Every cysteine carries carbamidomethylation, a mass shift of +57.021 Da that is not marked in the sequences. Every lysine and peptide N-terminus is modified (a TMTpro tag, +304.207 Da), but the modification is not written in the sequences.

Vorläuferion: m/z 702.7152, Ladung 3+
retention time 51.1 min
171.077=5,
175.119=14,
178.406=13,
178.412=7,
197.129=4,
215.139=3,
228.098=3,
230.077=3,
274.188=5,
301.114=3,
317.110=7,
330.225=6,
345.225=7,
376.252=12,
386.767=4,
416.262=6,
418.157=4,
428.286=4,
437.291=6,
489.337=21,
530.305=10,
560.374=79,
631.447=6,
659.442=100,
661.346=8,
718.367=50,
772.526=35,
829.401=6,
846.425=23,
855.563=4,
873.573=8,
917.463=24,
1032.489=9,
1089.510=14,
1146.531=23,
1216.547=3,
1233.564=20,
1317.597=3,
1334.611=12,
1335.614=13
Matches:
1. AIAVLTSGGDAQGMNAAVR (99%)
Mods: only the fixed ones
Theoretical neutral mass: 2105.1224 Da
Mass error: +0.7 ppm
Intensity explained: 91%
Order not shown by the fragments: none
Peak annotations:
y1	175.119
int LT-H2O	197.129
int LT	215.139
int GGD	230.077
y2	274.188
int GGDA	301.114
int SGGD	317.110
y3	345.225
b1	376.252
y4	416.262
b2	489.337
y5	530.305
b3	560.374
a4	631.447
b4	659.442
y6	661.346
y7	718.367
b5	772.526
y8-NH3	829.401
y8	846.425
b6-H2O	855.563
b6	873.573
y9	917.463
y10	1032.489
y11	1089.510
y12	1146.531
y13-NH3	1216.547
y13	1233.564
y14-NH3	1317.597
y14	1334.611
y14 isotope	1335.614

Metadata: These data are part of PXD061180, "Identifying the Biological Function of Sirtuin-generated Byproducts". The biological material was derived from Homo sapiens. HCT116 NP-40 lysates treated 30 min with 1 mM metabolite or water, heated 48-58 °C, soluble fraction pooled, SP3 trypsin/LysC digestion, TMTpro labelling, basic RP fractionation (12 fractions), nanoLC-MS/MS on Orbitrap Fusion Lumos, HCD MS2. The sample: strain: HCT116; material: cell lysate; extract: soluble fraction after 48-58 °C heat gradient; multiplexed treatments: water control, O-acetyl-ADP-ribose, ADP-ribose, nicotinamide, NAD, AMP (1 mM each). The proteins underwent trypsin digestion. Fragment spectra were generated by HCD and measured on Orbitrap Fusion Lumos.